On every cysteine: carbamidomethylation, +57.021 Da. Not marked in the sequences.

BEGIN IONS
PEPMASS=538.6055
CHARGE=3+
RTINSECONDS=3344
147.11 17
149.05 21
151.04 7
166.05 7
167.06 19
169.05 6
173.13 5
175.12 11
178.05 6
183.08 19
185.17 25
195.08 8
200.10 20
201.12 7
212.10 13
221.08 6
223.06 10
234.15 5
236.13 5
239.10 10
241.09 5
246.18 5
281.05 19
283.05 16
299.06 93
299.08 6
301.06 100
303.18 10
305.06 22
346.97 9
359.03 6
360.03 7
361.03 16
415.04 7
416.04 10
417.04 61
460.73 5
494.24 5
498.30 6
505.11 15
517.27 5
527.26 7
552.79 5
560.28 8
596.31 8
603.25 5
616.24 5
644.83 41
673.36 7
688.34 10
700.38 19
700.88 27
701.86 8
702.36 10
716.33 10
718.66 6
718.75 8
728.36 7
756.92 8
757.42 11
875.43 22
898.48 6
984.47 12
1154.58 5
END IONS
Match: none found

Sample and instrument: Sample from Mus musculus. Recorded for this sample: material: cerebrospinal fluid. Protease for the digest: trypsin. Acquisition: HCD on Q Exactive HF.